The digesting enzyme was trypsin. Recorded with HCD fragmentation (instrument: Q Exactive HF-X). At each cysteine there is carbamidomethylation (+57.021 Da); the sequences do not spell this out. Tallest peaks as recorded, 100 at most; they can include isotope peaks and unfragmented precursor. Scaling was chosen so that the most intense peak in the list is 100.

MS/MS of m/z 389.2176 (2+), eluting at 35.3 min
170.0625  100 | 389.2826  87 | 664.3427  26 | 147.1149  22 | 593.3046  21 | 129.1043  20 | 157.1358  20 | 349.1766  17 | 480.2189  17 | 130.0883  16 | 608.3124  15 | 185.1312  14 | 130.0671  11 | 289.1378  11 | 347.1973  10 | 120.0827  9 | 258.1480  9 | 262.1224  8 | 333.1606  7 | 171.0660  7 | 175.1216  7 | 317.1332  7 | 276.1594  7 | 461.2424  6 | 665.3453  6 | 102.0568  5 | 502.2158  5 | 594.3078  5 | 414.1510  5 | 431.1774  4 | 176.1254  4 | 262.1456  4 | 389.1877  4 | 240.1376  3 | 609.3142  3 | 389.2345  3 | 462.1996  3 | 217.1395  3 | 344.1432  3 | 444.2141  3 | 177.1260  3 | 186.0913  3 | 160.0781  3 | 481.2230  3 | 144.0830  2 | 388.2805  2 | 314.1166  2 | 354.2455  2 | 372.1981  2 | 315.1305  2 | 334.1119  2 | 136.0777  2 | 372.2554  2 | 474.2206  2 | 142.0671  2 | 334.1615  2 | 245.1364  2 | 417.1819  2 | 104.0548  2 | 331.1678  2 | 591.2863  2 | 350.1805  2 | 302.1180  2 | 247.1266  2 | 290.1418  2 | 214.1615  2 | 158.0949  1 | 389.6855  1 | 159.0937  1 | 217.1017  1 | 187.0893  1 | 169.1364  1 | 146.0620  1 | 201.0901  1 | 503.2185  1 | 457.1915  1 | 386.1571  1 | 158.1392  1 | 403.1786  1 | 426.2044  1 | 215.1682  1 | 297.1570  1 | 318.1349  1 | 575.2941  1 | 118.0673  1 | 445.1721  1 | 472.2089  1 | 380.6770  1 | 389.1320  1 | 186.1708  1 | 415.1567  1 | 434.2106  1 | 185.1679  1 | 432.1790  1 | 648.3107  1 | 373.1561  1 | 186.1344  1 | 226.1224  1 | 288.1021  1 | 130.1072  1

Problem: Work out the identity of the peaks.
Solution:
147.1149 → y1 +K
262.1456 → y2 +D
349.1766 → y3 +S
480.2189 → y4 +M
593.3046 → y5 +I
297.1570 → y5^2
664.3427 → y6 +A
185.1312 → b2 +IA
129.1043 → y1-18
130.0883 → y1-17
331.1678 → y3-18
575.2941 → y5-18
157.1358 → a2
334.1119 → internal-MSD
104.0548 → Imm-M
130.1072 → y1-18 iso1
158.1392 → a2 iso1
186.1344 → b2 iso1
350.1805 → y3 iso1
481.2230 → y4 iso1
594.3078 → y5 iso1
665.3453 → y6 iso1

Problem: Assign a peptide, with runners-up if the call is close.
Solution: IAIMSDK
P(correct): 95%

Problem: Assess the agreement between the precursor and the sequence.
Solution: m/z (calc) = 389.2124; error = +13.4 ppm.

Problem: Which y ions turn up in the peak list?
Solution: y1, y2, y3, y4, y5 and y6.

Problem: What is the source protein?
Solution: GTPase Era (era, A0AB35G197, Leuconostoc gelidum), residues 33 to 39 (shared; other genes: 4).